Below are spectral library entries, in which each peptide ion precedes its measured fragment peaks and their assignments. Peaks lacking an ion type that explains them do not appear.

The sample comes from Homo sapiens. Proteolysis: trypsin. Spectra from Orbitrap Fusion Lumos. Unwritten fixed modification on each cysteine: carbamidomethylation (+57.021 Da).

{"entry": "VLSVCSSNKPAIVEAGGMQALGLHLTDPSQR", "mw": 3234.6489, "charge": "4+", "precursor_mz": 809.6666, "mass_to_charge": [169.096, 175.118, 185.164, 201.123, 213.159, 229.118, 251.149, 260.105, 282.180, 300.190, 347.137, 381.248, 467.225, 477.244, 487.262, 562.294, 602.288, 654.354, 703.334, 709.873, 812.413, 816.417, 840.924, 876.440, 931.957, 932.458, 940.962, 946.469, 953.476, 957.484, 958.481, 990.496, 1008.501, 1066.558, 1123.581, 1131.086, 1131.588, 1143.577, 1236.665, 1307.697, 1435.757, 1680.848], "ab": [4, 5, 32, 4, 19, 4, 3, 4, 24, 8, 3, 6, 4, 5, 100, 3, 5, 4, 11, 3, 4, 11, 10, 10, 3, 6, 8, 4, 20, 4, 4, 5, 5, 6, 24, 6, 11, 7, 9, 9, 2, 2], "label": ["internal PA", "y1", "a2", "internal LS", "b2", "internal VE", "internal LH", "internal VC", "b3-H2O", "b3", "internal SVC", "b4-H2O", "internal HLTD", "y8++", "y4", "y10++", "y5", "y12++", "y6", "y13-NH3++", "y15++", "y7", "y16++", "y17++", "y18-H2O++", "y18-NH3++", "y18++", "y27+++", "y8", "b9-H2O", "b9-H2O isotope", "y19++", "y29+++", "y9", "y10", "y22++", "y22++ isotope", "b11", "y11", "y12", "y13", "y16"]}
Certainty: 99%

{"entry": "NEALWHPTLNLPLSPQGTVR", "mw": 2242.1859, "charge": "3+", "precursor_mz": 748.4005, "mass_to_charge": [159.091, 173.127, 175.118, 183.149, 201.123, 211.144, 216.098, 226.081, 226.119, 228.134, 235.118, 244.093, 298.175, 315.130, 329.186, 426.237, 432.255, 437.228, 477.771, 508.264, 560.314, 640.349, 657.368, 723.358, 744.399, 751.358, 857.479, 954.536, 1159.548, 1176.575, 1289.652, 1492.858], "ab": [7, 9, 8, 17, 8, 11, 7, 7, 12, 5, 6, 21, 10, 19, 8, 6, 5, 6, 9, 5, 7, 6, 55, 6, 43, 13, 32, 100, 6, 28, 15, 13], "label": ["W immonium", "internal LS-CO", "y1", "internal LP-CO", "internal LS", "internal LP", "a2", "b2-H2O", "internal PQ", "internal LN", "internal HP", "b2", "internal PLS", "b3", "y6++", "internal PTLN", "y4", "internal LWH", "y9++", "internal ALWH", "y5", "y6-NH3", "y6", "a6", "y7", "b6", "y8", "y9", "b10-NH3", "b10", "b11", "y14"]}
Certainty: 99%

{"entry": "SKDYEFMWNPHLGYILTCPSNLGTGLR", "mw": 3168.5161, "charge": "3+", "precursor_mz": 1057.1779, "mass_to_charge": [159.091, 175.118, 199.108, 207.124, 216.134, 235.118, 313.153, 331.161, 408.141, 494.222, 503.294, 555.205, 568.285, 623.268, 718.304, 770.344, 884.886, 901.382, 914.504, 985.015, 985.514, 1074.533, 1175.579, 1201.505, 1274.135, 1288.665, 1401.747, 1402.756, 1564.817, 1565.818, 1621.830, 1734.910, 1969.025], "ab": [12, 16, 10, 11, 37, 29, 15, 46, 13, 16, 19, 11, 12, 17, 10, 10, 11, 18, 100, 24, 44, 63, 94, 13, 10, 90, 31, 31, 16, 17, 86, 30, 22], "label": ["W immonium", "y1", "b2-NH3", "internal PH-CO", "b2", "internal PH", "b3-H2O", "b3", "internal DYE", "b4", "y5", "internal DYEF", "internal PHLGY", "b5", "b11++", "b6", "b14++", "b7", "y9", "y18++", "y18++ isotope", "y10", "y11", "b9", "y22++", "y12", "y13", "y13 isotope", "y14", "y14 isotope", "y15", "y16", "y18"]}
Certainty: 99%